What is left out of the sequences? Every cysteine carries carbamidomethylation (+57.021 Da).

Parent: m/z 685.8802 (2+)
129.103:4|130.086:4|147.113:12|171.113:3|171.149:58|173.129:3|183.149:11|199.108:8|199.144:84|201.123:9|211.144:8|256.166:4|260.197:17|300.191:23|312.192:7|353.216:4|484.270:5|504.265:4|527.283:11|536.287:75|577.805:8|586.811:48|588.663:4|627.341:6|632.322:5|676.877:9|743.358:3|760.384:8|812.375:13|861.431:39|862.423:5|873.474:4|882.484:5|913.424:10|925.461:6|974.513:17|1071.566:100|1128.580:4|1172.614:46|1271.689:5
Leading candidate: VVTPLTQQEDIK (very high)
PTMs: none
Chemical formula: C60H103N15O21
Mass error: +0.4 ppm
Intensity explained: 91%
Bonds covered: 10 of 11
Protein: Exocyst complex component 4 (EXOC4, Q96A65)
Protein positions: 367-378
Neutral mass: 1369.746 Da
Residues whose order the peaks leave open: E9-D10
Peak assignments: {"y1-H2O": 129.103, "y1-NH3": 130.086, "y1": 147.113, "internal-TP-CO": 171.113, "a2": 171.149, "internal-VT-CO": 173.129, "internal-PL-CO": 183.149, "internal-TP": 199.108, "b2": 199.144, "internal-VT": 201.123, "internal-PL": 211.144, "y2": 260.197, "b3": 300.191, "internal-TPL": 312.192, "y4": 504.265, "y9-H2O++": 527.283, "y9++": 536.287, "y10-H2O++": 577.805, "y10++": 586.811, "y11-H2O++": 627.341, "y5": 632.322, "prec-H2O++": 676.877, "y6-NH3": 743.358, "y6": 760.384, "y7": 861.431, "y8": 974.513, "y9": 1071.566, "y10": 1172.614, "y11": 1271.689}

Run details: Organism of origin: Homo sapiens. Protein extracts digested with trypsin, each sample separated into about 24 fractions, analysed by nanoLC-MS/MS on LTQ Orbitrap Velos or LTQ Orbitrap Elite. Precursors were fragmented using HCD.